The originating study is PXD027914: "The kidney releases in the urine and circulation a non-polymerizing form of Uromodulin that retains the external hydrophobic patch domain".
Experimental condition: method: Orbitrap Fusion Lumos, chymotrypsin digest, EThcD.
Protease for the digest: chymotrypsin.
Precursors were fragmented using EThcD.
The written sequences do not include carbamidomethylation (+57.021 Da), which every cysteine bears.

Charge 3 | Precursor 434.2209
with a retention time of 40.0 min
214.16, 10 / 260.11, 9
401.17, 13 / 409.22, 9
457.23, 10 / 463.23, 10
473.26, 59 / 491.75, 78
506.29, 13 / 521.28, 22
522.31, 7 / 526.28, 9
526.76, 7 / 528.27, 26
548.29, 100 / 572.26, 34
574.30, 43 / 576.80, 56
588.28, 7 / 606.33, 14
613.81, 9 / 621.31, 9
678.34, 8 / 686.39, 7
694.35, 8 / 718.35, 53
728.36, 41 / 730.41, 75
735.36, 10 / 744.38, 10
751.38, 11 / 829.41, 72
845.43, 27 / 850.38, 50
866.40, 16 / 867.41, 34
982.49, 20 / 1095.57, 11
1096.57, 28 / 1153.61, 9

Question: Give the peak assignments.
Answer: {"y4": 473.26, "y5 +D": 588.28, "y6 +R": 744.38, "y7 +T": 845.43, "y9++ +PV": 521.28, "z4": 457.23, "z5 +D": 572.26, "z6 +R": 728.36, "z7 +T": 829.41, "b2 +VC": 260.11, "c5": 574.30, "c6 +R": 730.41, "c8 +DH": 982.49, "c8++": 491.75, "c9 +L": 1095.57, "c10++ +G": 576.80}

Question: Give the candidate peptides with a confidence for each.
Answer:
1) VCPVTRDHLGF (prob. 99%)
Probable second peptide in the scan: DGGDLSRF/2 at m/z 433.70, with y3 409.22, y4 522.31, y6 694.35, y7 751.38